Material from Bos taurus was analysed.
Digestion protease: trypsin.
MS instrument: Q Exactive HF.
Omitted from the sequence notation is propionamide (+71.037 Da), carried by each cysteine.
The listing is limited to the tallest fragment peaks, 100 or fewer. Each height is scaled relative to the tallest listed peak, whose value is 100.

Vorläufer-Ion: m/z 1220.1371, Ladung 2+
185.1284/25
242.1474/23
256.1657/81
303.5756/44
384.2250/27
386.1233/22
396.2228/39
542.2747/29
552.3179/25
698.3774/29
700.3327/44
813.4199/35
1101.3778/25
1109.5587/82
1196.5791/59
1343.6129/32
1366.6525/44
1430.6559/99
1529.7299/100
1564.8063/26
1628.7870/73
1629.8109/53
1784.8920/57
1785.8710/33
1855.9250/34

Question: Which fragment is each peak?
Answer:
- y4, 542.2747
- y6 +GT, 700.3327
- y7 +L, 813.4199
- y10 +PAQ, 1109.5587
- y11 +S, 1196.5791
- y12 +M(+15.99), 1343.6129
- y13 +S, 1430.6559
- y14 +V, 1529.7299
- y15 +V, 1628.7870
- y17 +GV, 1784.8920
- y18 +A, 1855.9250
- b2 +IA, 185.1284
- b3 +A, 256.1657
- y15-64, 1564.8063
- int LQ, 242.1474
- int AALQ, 384.2250

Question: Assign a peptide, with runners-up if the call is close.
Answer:
* IAALQSAGVVVSM(+15.99)SPAQLGTTMYK	99%